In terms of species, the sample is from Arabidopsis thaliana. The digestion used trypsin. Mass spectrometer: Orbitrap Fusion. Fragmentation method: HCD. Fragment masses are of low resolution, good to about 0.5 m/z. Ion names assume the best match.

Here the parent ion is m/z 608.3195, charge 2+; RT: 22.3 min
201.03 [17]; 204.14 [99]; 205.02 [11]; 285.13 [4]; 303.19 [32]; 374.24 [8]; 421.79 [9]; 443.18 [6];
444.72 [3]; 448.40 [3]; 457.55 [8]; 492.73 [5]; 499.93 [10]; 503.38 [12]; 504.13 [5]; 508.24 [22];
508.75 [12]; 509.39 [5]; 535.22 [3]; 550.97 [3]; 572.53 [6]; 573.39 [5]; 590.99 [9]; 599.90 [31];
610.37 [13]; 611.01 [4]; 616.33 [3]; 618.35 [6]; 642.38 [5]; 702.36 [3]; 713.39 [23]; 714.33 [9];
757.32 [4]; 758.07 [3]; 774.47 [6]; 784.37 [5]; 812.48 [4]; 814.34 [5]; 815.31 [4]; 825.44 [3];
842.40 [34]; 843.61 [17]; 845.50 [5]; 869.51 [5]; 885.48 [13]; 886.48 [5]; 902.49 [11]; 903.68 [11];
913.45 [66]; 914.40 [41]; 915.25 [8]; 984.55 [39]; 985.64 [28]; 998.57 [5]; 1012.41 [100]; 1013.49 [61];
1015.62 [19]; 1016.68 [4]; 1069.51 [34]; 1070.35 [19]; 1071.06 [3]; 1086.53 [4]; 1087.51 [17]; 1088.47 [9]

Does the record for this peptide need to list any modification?
No modifications to list.

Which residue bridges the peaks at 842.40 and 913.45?
A gap of 71.05 fits alanine (A), residue mass 71.04.

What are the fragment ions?
204.14: y2 +GK, 303.19: y3 +V, 374.24: y4 +A, 503.38: y5 +E, 618.35: y6 +D, 774.47: y7 +R, 902.49: y8 +Q, 1015.62: y9 +L, 508.24: y9++, 201.03: b2 +AE, 713.39: b6, 842.40: b7 +E, 421.79: b7++, 913.45: b8 +A, 1012.41: b9 +V, 1069.51: b10 +G, 285.13: y3-H2O, 757.32: y7-NH3, 998.57: y9-NH3, 825.44: b7-NH3, 885.48: y8-NH3 or a8, 714.33: b6 iso1, 914.40: b8 iso1, 1013.49: b9 iso1, 1016.68: y9 iso1, 1070.35: b10 iso1

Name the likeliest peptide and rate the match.
AELQRDEAVGK
Match confidence: 99%
Could also be: nothing close

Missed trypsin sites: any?
missed=1; after R5.

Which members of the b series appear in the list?
b2, b6, b7, b8, b9 and b10.

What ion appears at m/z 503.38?
That's y5 at m/z 503.38, in other words the last 5 residues (EAVGK), charge 1+.

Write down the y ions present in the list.
y2, y3, y4, y5, y6, y7, y8 and y9.